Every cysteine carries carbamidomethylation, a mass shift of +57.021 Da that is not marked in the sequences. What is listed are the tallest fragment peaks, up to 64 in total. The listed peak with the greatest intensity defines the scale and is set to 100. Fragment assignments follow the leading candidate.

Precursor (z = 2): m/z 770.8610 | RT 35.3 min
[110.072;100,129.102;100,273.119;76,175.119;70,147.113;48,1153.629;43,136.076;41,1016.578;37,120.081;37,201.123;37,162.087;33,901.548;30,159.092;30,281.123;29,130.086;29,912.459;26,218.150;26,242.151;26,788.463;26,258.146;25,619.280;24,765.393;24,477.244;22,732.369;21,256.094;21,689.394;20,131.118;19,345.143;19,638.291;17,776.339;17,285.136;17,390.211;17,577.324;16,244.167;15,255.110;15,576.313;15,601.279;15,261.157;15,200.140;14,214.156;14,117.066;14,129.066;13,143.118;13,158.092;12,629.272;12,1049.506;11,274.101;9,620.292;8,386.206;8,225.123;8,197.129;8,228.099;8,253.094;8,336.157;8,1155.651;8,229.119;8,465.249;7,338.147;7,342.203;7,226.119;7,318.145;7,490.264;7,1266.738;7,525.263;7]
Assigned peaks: y1 +K 147.113, y2 +A 218.150, y5 +SGQ 490.264, y7 +FQ 765.393, y8 +F 912.459, y9 +H 1049.506, y9^2 525.263, b3 +ASD 274.101, b4 +A 345.143, b6 +FH 629.272, b7 +F 776.339, y1-H2O 129.102, y1-NH3 130.086, y2-H2O 200.140, y2-NH3 201.123, y4-NH3 386.206, b3-H2O 256.094, a6 601.279, internal QSG-H2O 255.110, internal QSG 273.119, H immonium 110.072, F immonium 120.081
Call: ASDAFHFFQSGQAK
Probability: 0.99
Mods: none
Chemical formula: C70H97N19O21
Monoisotopic mass: 1539.7106 Da
Precursor mass error: -2.1 ppm
Intensity explained: 46%
Cleavages seen: 8 of 13
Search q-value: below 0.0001
Source protein: Clustered mitochondria protein homolog (CLUH, O75153)
Protein's organism: Homo sapiens

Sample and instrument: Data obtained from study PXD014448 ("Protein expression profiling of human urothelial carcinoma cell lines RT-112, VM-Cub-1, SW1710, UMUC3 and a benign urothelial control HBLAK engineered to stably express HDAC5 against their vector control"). The origin of the sample is Homo sapiens. Experimental condition: strain: SW1710; material: cultured cells; genotype: HDAC5 overexpression (lentiviral); health: urothelial carcinoma; medium: DMEM GlutaMAX with 10% fetal calf serum. Digestion was done with trypsin. Setup: Q Exactive, HCD.